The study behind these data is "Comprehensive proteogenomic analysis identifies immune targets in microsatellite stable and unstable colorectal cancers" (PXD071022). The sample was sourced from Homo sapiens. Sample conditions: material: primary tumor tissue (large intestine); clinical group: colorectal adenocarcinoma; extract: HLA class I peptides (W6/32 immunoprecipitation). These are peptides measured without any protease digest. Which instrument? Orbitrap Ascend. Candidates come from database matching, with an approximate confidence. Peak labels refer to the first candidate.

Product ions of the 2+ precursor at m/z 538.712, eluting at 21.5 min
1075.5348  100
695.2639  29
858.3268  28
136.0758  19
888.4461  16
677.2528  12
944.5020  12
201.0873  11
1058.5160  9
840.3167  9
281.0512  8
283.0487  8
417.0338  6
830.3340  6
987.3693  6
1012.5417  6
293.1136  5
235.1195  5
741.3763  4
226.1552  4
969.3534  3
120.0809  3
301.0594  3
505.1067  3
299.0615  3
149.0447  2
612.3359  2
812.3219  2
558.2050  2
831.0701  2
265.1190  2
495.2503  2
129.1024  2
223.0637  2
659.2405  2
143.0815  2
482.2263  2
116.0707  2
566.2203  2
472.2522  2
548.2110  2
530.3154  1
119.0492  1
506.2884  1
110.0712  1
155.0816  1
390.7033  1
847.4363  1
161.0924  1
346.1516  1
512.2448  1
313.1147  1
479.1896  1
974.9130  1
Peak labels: 110.0712 is imm(H) | 136.0758 is imm(Y) | 201.0873 is y2-H2O | 235.1195 is b2 | 346.1516 is b3-H2O | 479.1896 is b4 | 548.2110 is b5-H2O | 558.2050 is int(PEDSE) | 566.2203 is b5 | 677.2528 is b6-H2O | 695.2639 is b6 | 830.3340 is a7 | 840.3167 is b7-H2O | 858.3268 is b7 | 969.3534 is b8-H2O | 987.3693 is b8
Matches:
#1 HPEDSEYEA | firm, 99%
Monoisotopic mass: 1075.4094 Da; Bond coverage: 6 of 8; Protein: Ubiquitin carboxyl-terminal hydrolase 16 (USP16, Q9Y5T5); Protein positions: 475-483; Organism: Homo sapiens